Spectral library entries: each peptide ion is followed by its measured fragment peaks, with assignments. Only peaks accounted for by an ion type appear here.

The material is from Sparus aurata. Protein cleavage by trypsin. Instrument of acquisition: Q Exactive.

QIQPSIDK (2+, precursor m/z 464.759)
70.065 <41> (immonium P) / 84.044 <42> (immonium Q-17) / 84.081 <25> (immonium K-17) /
86.096 <71> (immonium L/I) / 88.039 <6> (immonium D) / 101.071 <100> (a1) /
129.101 <26> (y1-18) / 130.085 <21> (y1-17) / 147.112 <40> (y1) /
167.080 <7> (PS-18 internal) / 173.127 <8> (SI-28 internal) / 185.091 <10> (PS internal) /
201.122 <5> (SI internal) / 214.153 <51> (a2) / 224.138 <24> (b2-18) /
225.122 <25> (b2-17) / 226.116 <7> (QP internal) / 242.148 <22> (b2) /
244.127 <8> (y2-18) / 262.138 <51> (y2) / 298.174 <5> (PSI internal) /
316.148 <4> (SID internal) / 335.180 <14> (y6-18^2+) / 352.195 <33> (b3-18) /
353.179 <16> (b3-17) / 375.221 <14> (y3) / 413.200 <19> (PSID internal) /
455.750 <52> (p-18^2+) / 462.253 <18> (y4) / 536.279 <7> (b5-18) /
541.293 <6> (y5-18) / 559.305 <85> (y5) / 669.351 <13> (y6-18) /
670.335 <33> (y6-17) / 687.362 <6> (y6) / 764.387 <6> (b7-18)
Match probability: 99%

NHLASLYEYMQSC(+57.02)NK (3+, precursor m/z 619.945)
129.102 <28> (y1-18) / 130.086 <7> (y1-17) / 133.042 <4> (immonium C(cam)) /
136.075 <100> (immonium Y) / 147.112 <11> (y1) / 159.076 <5> (AS internal) /
173.128 <5> (SL-28 internal) / 201.123 <7> (SL internal) / 235.081 <4> (b2-17) /
251.149 <5> (HL internal) / 252.108 <15> (b2) / 260.105 <5> (MQ internal) /
261.155 <8> (y2) / 265.117 <4> (YE-28 internal) / 293.111 <8> (YE internal) /
365.191 <10> (b3) / 419.202 <4> (b4-17) / 421.184 <6> (y3) /
436.228 <11> (b4) / 505.249 <8> (b5-18) / 508.215 <21> (y4) /
523.260 <13> (b5) / 608.348 <4> (a6) / 618.264 <4> (y5-18) /
618.332 <20> (b6-18) / 636.275 <15> (y5) / 636.344 <13> (b6) /
767.312 <16> (y6) / 799.405 <11> (b7) / 928.447 <17> (b8) /
930.375 <9> (y7) / 1059.419 <4> (y8) / 1091.510 <4> (b9)
Match probability: 99%

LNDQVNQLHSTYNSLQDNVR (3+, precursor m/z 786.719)
175.118 <35> (y1) / 200.138 <22> (a2) / 211.106 <33> (b2-17) /
216.097 <23> (DQ-28 internal) / 225.097 <38> (HS internal) / 228.133 <59> (b2) /
230.076 <17> (ND internal) / 243.107 <95> (NQ internal) / 244.091 <36> (DQ internal) /
325.149 <70> (b3-18) / 342.175 <62> (QVN internal) / 343.159 <55> (b3) /
358.133 <30> (NDQ internal) / 388.228 <51> (y3) / 454.189 <20> (b4-17) /
503.255 <31> (y4) / 631.313 <64> (y5) / 717.338 <36> (y12^2+) /
744.395 <31> (y6) / 831.427 <52> (y7) / 886.421 <20> (y15-17^2+) /
894.930 <48> (y15^2+) / 944.464 <45> (y16^2+) / 945.469 <73> (y8) /
999.985 <31> (y17-17^2+) / 1057.497 <20> (y18-17^2+) / 1066.005 <53> (y18^2+) /
1108.533 <42> (y9) / 1114.515 <15> (y19-17^2+) / 1123.029 <26> (y19^2+) /
1209.579 <43> (y10) / 1296.611 <100> (y11) / 1433.669 <68> (y12) /
1546.747 <17> (y13)
Match probability: 99%

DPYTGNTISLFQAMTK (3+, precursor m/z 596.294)
129.102 <24> (y1-18) / 130.086 <15> (y1-17) / 136.075 <45> (immonium Y) /
147.112 <24> (y1) / 173.128 <39> (IS-28 internal) / 185.091 <19> (a2) /
200.102 <7> (QA internal) / 201.123 <21> (IS internal) / 213.086 <18> (b2) /
216.097 <7> (NT internal) / 233.127 <9> (PY-28 internal) / 248.159 <28> (y2) /
261.122 <8> (PY internal) / 273.118 <9> (TGN internal) / 276.133 <30> (FQ internal) /
347.170 <26> (FQA internal) / 348.190 <7> (SLF internal) / 362.169 <10> (y3-17) /
374.166 <9> (TGNT internal) / 376.149 <17> (b3) / 379.199 <25> (y3) /
450.236 <40> (y4) / 459.186 <7> (b4-18) / 477.196 <24> (b4) /
516.207 <12> (b5-18) / 534.216 <13> (b5) / 560.284 <8> (y5-18) /
561.267 <14> (y5-17) / 578.294 <25> (y5) / 648.260 <27> (b6) /
725.362 <73> (y6) / 731.296 <36> (b7-18) / 749.307 <78> (b7) /
838.442 <19> (y7) / 907.468 <7> (y8-18) / 925.477 <100> (y8) /
931.410 <10> (b9-18)
Match probability: 98%